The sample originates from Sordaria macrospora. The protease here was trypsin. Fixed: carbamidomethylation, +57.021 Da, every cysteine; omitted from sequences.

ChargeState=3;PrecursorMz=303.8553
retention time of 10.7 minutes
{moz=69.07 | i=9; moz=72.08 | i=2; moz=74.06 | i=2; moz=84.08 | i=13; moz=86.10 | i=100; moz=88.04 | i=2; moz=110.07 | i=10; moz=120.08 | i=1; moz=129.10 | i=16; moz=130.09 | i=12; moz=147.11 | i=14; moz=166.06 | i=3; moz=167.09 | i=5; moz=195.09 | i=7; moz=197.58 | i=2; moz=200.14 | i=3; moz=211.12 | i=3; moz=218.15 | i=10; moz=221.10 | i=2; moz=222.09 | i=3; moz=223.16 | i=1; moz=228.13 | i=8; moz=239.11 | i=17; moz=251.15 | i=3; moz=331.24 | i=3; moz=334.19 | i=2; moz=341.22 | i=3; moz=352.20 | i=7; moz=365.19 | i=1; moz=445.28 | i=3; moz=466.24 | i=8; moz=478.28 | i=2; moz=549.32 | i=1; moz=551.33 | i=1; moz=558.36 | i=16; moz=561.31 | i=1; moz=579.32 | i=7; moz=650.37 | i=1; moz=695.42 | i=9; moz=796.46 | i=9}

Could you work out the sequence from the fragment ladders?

Precursor m/z 303.8553 at 3+ works out to 908.544 Da neutral mass.

The y ladder begins at 19.018 (water plus a proton) and is read from the C-terminus:
y1 147.11: +128.09 = K
y2 218.15: +71.04 = A
y3 331.24: +113.09 = L/I
y4 445.28: +114.04 = N
y5 558.36: +113.08 = L/I
y6 695.42: +137.06 = H
y7 796.46: +101.04 = T
Taking the last y ion from MH+ leaves 113.09 = L/I

Stepping through the b ions from the N-terminus, beginning from a proton (1.007):
b(n) 352.20: +351.19 = a gap of unknown composition
b(n) 579.32: +227.12 = possibly A + R, or L/I + N, or Q + V (order not shown)
Last b -> MH+ - H2O (whole peptide): 312.22 = tentatively R + R

Answer: the peptide is ITHLNIAK, with calculated mass 908.544 Da. The mass differences alone cannot distinguish L from I.

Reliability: confident, 99%
Annotated peaks: 86.10 imm. L/I | 239.11 int. TH | 558.36 y5 | 129.10 y1-H2O | 147.11 y1 | 84.08 imm. K-NH3 | 130.09 y1-NH3 | 218.15 y2 | 110.07 imm. H | 695.42 y6 | 796.46 y7 | 466.24 int. THLN | 228.13 int. LN | 579.32 b5 | 352.20 b3 | 341.22 int. LNI | 331.24 y3 | 445.28 y4 | 211.12 int. TH-CO | 251.15 int. HL | 200.14 y2-H2O | 74.06 y1++ | 334.19 b3-H2O | 221.10 int. TH-H2O | 478.28 int. HLNI | 551.33 a5 | 365.19 int. HLN | 223.16 int. HL-CO | 561.31 b5-H2O